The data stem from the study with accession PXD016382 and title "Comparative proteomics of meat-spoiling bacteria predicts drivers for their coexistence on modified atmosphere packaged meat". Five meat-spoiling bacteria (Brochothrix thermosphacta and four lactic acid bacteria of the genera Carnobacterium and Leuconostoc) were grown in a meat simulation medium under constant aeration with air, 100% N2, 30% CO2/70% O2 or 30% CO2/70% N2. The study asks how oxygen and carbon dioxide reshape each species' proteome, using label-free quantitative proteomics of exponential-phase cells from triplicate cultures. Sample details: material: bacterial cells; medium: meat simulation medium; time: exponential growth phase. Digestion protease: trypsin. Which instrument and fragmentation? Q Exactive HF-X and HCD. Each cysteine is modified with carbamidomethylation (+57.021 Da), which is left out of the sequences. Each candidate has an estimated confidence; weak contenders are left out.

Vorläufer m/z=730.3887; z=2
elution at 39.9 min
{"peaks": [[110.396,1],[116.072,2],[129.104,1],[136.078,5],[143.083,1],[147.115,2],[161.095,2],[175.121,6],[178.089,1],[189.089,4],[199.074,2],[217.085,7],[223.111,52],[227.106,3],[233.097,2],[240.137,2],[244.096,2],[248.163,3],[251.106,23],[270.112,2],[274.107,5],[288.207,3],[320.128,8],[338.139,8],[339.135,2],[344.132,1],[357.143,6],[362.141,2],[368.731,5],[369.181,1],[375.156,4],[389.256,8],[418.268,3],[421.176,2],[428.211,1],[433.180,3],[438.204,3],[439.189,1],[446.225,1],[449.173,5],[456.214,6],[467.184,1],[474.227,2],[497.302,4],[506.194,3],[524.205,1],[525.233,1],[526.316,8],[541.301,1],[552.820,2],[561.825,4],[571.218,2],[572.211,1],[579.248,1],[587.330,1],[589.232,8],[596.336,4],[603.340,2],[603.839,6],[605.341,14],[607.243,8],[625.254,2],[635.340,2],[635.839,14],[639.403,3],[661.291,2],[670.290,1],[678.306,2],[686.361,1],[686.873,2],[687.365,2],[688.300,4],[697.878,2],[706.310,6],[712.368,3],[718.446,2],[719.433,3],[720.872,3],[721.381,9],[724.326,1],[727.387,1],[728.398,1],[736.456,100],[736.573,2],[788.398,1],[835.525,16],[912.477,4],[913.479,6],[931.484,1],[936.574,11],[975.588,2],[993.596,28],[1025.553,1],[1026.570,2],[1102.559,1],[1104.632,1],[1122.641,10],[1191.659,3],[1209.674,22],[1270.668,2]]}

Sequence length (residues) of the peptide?
Peptide length = 13 residues.

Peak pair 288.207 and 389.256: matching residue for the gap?
With a residue mass of 101.048, threonine (T) matches the gap of 101.049.

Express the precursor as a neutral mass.
The value is 1458.763 Da, the product of (m/z − 1.00728) and 2.

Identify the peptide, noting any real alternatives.
SYSEGTVPLHTLR
How sure: 0.99

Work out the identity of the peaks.
136.078  immonium Y
175.121  y_1
189.089  SE-CO internal
199.074  SE-H2O internal
217.085  SE internal
223.111  a_2
233.097  b_2-H2O
251.106  b_2
274.107  SEG internal
288.207  y_2
320.128  b_3-H2O
338.139  b_3
368.731  y_6++
375.156  SEGT internal
389.256  y_3
418.268  y_7++
439.189  a_4
449.173  b_4-H2O
467.184  b_4
497.302  y_9++
506.194  b_5-H2O
524.205  b_5
526.316  y_4
552.820  y_10-H2O++
561.825  y_10++
596.336  y_11-H2O++
605.341  y_11++
607.243  b_6-H2O
625.254  b_6
639.403  y_5
686.873  y_12++
706.310  b_7-H2O
718.446  y_6-H2O
719.433  y_6-NH3
721.381  prec-H2O++
724.326  b_7
736.456  y_6
835.525  y_7
936.574  y_8
975.588  y_9-H2O
993.596  y_9
1104.632  y_10-H2O
1122.641  y_10
1191.659  y_11-H2O
1209.674  y_11

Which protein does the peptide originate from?
Small ribosomal subunit protein uS3 (rpsC, A0A2R7ZUJ7, Carnobacterium divergens), residues 166 to 178.